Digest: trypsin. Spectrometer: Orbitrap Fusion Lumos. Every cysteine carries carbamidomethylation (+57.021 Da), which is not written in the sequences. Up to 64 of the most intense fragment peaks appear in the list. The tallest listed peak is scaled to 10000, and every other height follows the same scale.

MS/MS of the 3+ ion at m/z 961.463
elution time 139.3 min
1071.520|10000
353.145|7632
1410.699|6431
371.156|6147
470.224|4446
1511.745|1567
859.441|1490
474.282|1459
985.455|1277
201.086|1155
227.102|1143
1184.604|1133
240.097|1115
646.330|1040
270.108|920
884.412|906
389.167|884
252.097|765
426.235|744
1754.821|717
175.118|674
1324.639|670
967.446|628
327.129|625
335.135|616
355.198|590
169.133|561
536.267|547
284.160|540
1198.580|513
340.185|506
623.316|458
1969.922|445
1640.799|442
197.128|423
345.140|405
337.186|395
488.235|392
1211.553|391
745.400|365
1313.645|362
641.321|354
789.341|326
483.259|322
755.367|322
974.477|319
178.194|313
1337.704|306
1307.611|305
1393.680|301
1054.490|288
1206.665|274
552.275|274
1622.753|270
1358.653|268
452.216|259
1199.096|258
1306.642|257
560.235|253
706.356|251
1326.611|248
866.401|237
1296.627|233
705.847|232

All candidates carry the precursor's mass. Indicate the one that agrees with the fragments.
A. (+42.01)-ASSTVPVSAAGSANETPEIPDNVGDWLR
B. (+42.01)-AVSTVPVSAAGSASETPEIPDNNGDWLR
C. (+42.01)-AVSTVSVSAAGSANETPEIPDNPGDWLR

A
How many b and y ions match? 19 for A, 3 for B and 4 for C.

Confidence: confident
What each peak is:
m/z 1071.520: y9
m/z 1410.699: y12
m/z 371.156: b4-H2O
m/z 470.224: b5-H2O
m/z 1511.745: y13
m/z 859.441: y7
m/z 474.282: y3
m/z 201.086: b2
m/z 227.102: int. PE
m/z 1184.604: y10
m/z 646.330: y5
m/z 270.108: b3-H2O
m/z 389.167: b4
m/z 426.235: int. PVSAA
m/z 1754.821: y15
m/z 175.118: y1
m/z 327.129: int. PDN
m/z 355.198: int. PVSA
m/z 169.133: int. VP-CO
m/z 536.267: y9++
m/z 284.160: int. PVS
m/z 340.185: int. PEI
m/z 1969.922: y18
m/z 1640.799: y14
m/z 197.128: int. VP
m/z 345.140: int. NET
m/z 488.235: b5
m/z 745.400: y6
m/z 1313.645: y11
m/z 974.477: y8
m/z 1393.680: y12-NH3
m/z 1054.490: y9-NH3
m/z 706.356: y12++ M+1
m/z 1296.627: y11-NH3
m/z 705.847: y12++